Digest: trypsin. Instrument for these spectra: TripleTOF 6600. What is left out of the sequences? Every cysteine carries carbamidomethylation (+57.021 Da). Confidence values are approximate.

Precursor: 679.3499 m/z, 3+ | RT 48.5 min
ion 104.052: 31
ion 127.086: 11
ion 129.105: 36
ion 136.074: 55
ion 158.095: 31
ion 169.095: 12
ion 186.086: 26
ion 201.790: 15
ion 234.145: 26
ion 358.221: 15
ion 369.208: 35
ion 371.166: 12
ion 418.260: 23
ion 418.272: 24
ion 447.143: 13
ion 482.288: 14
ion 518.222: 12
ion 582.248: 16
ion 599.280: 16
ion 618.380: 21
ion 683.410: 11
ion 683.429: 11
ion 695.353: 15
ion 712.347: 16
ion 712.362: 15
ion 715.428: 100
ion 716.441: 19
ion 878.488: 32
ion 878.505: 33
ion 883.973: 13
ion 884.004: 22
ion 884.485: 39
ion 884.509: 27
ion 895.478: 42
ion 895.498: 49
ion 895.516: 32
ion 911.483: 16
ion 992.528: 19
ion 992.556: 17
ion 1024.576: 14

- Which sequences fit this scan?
  NANADLISNMNYPSIAISK
Match confidence: 90%

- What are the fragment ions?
  715.428 [y(7)] | 136.074 [immonium Y] | 129.105 [y(1)-H2O] | 369.208 [internal PSIA] | 878.505 [y(8)] | 158.095 [a(2)] | 104.052 [immonium M] | 186.086 [b(2)] | 234.145 [y(2)] | 418.260 [y(4)] | 618.380 [y(6)] | 716.441 [y(7)+i] | 992.528 [y(9)] | 582.248 [b(6)-NH3] | 599.280 [b(6)] | 358.221 [y(7)(2+)] | 712.362 [b(7)] | 695.353 [b(7)-NH3] | 482.288 [internal PSIAI] | 371.166 [b(4)]